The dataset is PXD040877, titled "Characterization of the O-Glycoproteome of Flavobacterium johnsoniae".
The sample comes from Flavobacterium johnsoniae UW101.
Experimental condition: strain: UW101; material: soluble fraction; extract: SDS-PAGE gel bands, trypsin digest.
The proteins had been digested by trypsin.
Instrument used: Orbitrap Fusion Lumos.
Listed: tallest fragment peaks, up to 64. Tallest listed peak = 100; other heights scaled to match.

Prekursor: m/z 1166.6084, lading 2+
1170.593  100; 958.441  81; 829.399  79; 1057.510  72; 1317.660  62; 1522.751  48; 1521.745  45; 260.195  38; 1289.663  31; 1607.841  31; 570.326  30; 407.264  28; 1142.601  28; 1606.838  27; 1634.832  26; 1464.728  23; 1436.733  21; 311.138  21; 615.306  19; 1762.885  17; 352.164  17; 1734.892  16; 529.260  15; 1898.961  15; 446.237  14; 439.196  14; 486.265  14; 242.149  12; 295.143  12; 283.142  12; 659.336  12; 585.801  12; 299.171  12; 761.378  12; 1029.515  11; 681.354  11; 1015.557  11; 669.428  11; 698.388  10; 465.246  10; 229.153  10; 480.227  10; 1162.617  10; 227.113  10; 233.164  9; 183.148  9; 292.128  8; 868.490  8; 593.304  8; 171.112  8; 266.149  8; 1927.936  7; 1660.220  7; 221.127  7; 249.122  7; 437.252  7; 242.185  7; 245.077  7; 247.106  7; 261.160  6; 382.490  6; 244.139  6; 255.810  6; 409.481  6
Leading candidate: SRIEEVDEVIFFGLQYFIK (confidence 99%)
Modifications: none | Molecular formula: C111H166N24O31 | Calculated mass: 2331.2151 Da | Taxon: Flavobacterium johnsoniae
Assignments:
1170.593  100 b10; 958.441  81 b8; 829.399  79 b7; 1057.510  72 b9; 1317.660  62 b11; 1522.751  48 b13 M+1; 1521.745  45 b13; 260.195  38 y2; 1289.663  31 a11; 1607.841  31 a14 M+1; 570.326  30 y4; 407.264  28 y3; 1142.601  28 a10; 1606.838  27 a14; 1634.832  26 b14; 1464.728  23 b12; 1436.733  21 a12; 311.138  21 int. YF; 615.306  19 b5; 1762.885  17 b15; 352.164  17 int. FFG; 1734.892  16 a15; 529.260  15 b9 2+; 1898.961  15 ?; 446.237  14 int. FGLQ; 439.196  14 int. QYF; 486.265  14 b4; 242.149  12 int. LQ; 295.143  12 int. FF; 283.142  12 int. YF-CO; 659.336  12 b11 2+; 585.801  12 b10 2+; 299.171  12 int. GLQ; 761.378  12 b13 2+; 1029.515  11 a9; 681.354  11 y5-NH3; 1015.557  11 y8; 669.428  11 ?; 698.388  10 y5; 465.246  10 int. IFFG; 229.153  10 ?; 480.227  10 ?; 1162.617  10 y9; 227.113  10 b2-NH3; 233.164  9 int. IF-CO; 183.148  9 ?; 292.128  8 int. QY; 868.490  8 y7; 593.304  8 ?; 171.112  8 int. GL; 266.149  8 ?; 1927.936  7 ?; 1660.220  7 ?; 221.127  7 ?; 249.122  7 ?; 437.252  7 ?; 242.185  7 y2-H2O; 245.077  7 int. DE; 247.106  7 ?; 261.160  6 int. IF; 382.490  6 ?; 244.139  6 b2; 255.810  6 ?; 409.481  6 ?